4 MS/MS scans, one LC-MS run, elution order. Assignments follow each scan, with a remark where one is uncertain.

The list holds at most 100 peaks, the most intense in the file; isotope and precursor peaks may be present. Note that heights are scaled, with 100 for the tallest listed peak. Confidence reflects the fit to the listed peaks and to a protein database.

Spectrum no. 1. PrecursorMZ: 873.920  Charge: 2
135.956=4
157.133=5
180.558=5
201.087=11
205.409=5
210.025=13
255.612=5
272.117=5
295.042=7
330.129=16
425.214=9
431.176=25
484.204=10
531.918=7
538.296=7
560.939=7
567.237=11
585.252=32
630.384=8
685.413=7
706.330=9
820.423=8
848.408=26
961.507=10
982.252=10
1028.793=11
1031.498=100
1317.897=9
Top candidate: [+42.0106]-SAETATIPEVSNQETK [good]
Annotation: 201.087 [b2] | 330.129 [b3] | 431.176 [b4] | 484.204 [b5-H2O] | 585.252 [b6-H2O] | 706.330 [y6] | 1031.498 [y9]

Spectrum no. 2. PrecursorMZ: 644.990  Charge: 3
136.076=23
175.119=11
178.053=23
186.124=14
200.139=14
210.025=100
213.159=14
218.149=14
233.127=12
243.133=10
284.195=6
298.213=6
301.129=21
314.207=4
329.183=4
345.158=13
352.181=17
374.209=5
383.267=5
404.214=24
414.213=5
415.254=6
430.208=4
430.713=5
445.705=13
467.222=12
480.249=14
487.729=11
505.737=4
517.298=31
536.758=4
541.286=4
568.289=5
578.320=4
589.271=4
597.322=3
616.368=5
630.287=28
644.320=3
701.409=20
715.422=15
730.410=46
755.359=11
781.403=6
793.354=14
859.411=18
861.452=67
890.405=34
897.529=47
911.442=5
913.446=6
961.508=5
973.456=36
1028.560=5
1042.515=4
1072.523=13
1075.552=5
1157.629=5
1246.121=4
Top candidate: YHLGPYQNVMNVIGEAK [firm]
Annotation: 136.076 [imm(Y)] | 200.139 [y2-H2O] | 218.149 [y2] | 301.129 [b2] | 329.183 [y3-H2O] | 345.158 [int. NVM] | 404.214 [y4] | 414.213 [b3] | 430.208 [b7^2+] | 430.713 [b7^2+ 13C] | 517.298 [y5] | 536.758 [b9^2+] | 568.289 [b5] | 616.368 [y6] | 730.410 [y7] | 859.411 [b7] | 861.452 [y8] | 973.456 [b8] | 1072.523 [b9]

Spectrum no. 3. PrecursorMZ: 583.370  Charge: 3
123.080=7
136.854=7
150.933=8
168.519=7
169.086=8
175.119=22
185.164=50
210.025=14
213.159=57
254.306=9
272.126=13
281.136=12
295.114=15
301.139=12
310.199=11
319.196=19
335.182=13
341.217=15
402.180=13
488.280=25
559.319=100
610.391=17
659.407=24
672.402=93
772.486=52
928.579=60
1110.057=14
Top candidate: VLVLGAGPIGVLNLITAK [good]
Annotation: 185.164 [a2] | 213.159 [b2] | 319.196 [y3] | 341.217 [int. LNL] | 610.391 [b7] | 659.407 [y6] | 772.486 [y7] | 928.579 [y9]

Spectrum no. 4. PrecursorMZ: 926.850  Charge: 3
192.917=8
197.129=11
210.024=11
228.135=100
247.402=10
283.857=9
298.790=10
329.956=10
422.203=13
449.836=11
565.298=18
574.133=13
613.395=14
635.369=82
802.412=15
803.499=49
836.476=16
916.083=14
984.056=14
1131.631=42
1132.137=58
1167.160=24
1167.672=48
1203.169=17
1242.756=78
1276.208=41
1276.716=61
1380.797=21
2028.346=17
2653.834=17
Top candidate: VQFAAGDELELLIHPSGVVPVLSFLK [tentative]
Annotation: 197.129 [int. VP] | 228.135 [b2] | 803.499 [y7] | 1131.631 [y21^2+] | 1132.137 [y21^2+ 13C] | 1167.160 [y22^2+] | 1167.672 [y22^2+ 13C] | 1242.756 [y12] | 1276.208 [y24^2+] | 1276.716 [y24^2+ 13C]

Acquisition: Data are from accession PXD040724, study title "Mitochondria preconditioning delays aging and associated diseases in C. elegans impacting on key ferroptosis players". Sample origin: Caenorhabditis elegans. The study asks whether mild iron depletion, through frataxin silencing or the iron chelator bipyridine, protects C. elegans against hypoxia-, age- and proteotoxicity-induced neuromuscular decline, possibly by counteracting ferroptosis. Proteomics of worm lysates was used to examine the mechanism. Sample details: material: whole worms; extract: tryptic digest of worm lysate. The protease here was trypsin. Spectrometer: Q Exactive.